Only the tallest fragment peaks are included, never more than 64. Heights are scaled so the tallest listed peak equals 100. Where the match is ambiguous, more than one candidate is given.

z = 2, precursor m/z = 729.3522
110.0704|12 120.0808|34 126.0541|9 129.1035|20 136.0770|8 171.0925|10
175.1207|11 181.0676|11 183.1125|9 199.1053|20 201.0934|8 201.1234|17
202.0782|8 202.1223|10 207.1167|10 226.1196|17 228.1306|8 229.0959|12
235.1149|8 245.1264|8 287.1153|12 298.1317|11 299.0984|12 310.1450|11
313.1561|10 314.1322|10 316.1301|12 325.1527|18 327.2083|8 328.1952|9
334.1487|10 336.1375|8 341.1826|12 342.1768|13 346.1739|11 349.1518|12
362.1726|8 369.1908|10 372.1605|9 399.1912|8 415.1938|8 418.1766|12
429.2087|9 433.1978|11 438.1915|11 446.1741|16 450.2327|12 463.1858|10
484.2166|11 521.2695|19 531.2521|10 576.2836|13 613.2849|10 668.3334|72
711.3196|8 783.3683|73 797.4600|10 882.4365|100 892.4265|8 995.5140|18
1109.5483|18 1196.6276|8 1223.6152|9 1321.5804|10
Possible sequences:
  FSNNLVDFASTSR: 0.99
Chemical formula: C63H96N18O22
Monoisotopic mass: 1456.6947 Da
Mass error: -3.3 ppm
Matched intensity: 52%
From protein: Calmin (CLMN, A0A5F9DVJ5)
Taxon: Oryctolagus cuniculus
Order not fixed by the main ion series: F1-S2, S10-S12
Ions assigned:
120.0808: immonium F
175.1207: y1
207.1167: a2
229.0959: internal NN
245.1264: y2-NH3
342.1768: internal NNL
346.1739: y3-NH3
349.1518: b3
362.1726: internal VDF
429.2087: internal SNNL
433.1978: y4-NH3
446.1741: b4-NH3
450.2327: y4
463.1858: b4
521.2695: y5
576.2836: b5
668.3334: y6
783.3683: y7
882.4365: y8
995.5140: y9
1109.5483: y10
1223.6152: y11

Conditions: The sample was obtained from Oryctolagus cuniculus cuniculus. Sample conditions: strain: paternal line R; material: spermatozoa. The proteins were cleaved with trypsin. The spectra were recorded on TripleTOF 5600.